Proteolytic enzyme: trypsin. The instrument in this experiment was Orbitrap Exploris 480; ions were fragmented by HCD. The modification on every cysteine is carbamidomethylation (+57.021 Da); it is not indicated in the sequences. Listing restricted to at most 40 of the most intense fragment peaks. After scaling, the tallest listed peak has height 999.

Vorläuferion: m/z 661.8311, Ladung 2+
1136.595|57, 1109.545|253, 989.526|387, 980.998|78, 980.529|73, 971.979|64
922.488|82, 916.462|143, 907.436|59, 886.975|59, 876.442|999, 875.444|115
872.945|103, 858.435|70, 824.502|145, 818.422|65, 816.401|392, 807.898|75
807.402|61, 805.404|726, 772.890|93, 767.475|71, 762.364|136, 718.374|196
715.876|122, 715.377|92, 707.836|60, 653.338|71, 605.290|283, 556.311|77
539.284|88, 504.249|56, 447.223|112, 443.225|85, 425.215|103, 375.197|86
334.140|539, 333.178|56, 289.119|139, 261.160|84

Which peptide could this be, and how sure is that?
DAFLASLTEAER
ID confidence: 0.99
Alternative assignments: -

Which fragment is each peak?
261.160 (int(FL)); 334.140 (b3); 375.197 (y3); 447.223 (b4); 605.290 (b6); 718.374 (b7); 805.404 (y7); 858.435 (y8-H2O); 876.442 (y8); 989.526 (y9); 1136.595 (y10)

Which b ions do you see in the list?
b3, b4, b6 and b7.

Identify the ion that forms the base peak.
m/z 876.442 is due to y8, that is, the last 8 residues (ASLTEAER), charge 1+.